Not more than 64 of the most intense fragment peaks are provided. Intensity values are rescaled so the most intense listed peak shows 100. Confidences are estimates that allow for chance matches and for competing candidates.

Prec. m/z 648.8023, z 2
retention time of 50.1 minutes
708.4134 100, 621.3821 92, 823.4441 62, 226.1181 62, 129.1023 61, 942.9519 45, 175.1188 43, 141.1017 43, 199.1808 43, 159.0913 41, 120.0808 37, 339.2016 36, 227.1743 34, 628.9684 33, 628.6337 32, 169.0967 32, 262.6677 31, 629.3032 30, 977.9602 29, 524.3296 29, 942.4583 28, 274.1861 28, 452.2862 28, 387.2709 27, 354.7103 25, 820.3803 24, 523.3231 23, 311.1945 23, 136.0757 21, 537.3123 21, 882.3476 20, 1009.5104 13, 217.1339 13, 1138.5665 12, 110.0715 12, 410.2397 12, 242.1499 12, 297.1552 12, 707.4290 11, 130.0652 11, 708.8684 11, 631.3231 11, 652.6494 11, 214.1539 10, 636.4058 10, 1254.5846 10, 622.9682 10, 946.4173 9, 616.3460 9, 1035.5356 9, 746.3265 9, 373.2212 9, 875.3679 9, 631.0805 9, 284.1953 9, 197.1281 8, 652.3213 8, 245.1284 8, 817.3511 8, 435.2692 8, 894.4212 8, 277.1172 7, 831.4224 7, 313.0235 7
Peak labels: 175.12 (y1); 274.19 (y2); 387.27 (y3); 524.33 (y4); 621.38 (y5); 311.19 (y5²⁺); 708.41 (y6); 354.71 (y6²⁺); 823.44 (y7); 1009.51 (y8); 1138.57 (y9); 110.07 (H immonium); 159.09 (W immonium)
Call: [+43.0058]-DEWDSPHIVR (firm, 99%)
PTMs: carbamylation on the N-terminus | Chemical formula: C56H81N17O19 | Theoretical neutral mass: 1295.5895 Da | Explained intensity: 34% | Backbone bonds with an ion: 9 of 9 | From protein: Prolyl 4-hydroxylase subunit alpha-2 (P4HA2, O15460) | Protein positions: 331-340 | Taxon: Homo sapiens | Observed mass: 1295.590 Da | Order not shown by the fragments: none

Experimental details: Taxonomy: Homo sapiens. Fragmentation technique: HCD.